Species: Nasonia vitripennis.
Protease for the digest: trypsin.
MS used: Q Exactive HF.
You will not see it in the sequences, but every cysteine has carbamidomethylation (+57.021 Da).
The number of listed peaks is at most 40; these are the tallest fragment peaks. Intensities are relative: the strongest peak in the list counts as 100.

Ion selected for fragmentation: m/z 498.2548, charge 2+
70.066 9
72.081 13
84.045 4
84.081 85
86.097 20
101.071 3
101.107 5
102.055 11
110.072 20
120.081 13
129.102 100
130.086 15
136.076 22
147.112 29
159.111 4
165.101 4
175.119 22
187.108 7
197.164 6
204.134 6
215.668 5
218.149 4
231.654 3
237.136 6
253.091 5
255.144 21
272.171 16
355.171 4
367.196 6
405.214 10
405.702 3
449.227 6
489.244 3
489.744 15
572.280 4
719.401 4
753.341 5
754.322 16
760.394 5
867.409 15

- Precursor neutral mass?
  Subtract 1.00728 from the m/z and multiply the result by 2: 994.495 Da.

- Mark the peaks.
  - y1 +K, 147.112
- y2 +G, 204.134
- y3 +Y, 367.196
- y6 +EEE, 754.322
- y7 +L, 867.409
- y1-H2O, 129.102
- y1-NH3, 130.086
- y2-NH3, 187.108
- a1, 101.107
- prec-H2O^2, 489.244
- prec-NH3^2, 489.744
- imm. E-H2O, 84.045
- imm. K-NH3, 84.081
- imm. L/I, 86.097
- imm. E, 102.055
- imm. Y, 136.076

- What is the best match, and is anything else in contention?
  1. KLEEEYGK: very strong, 99%

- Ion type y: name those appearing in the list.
  y1, y2, y3, y6 and y7.

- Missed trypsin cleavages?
  The chain stayed uncut after K1, which makes 1.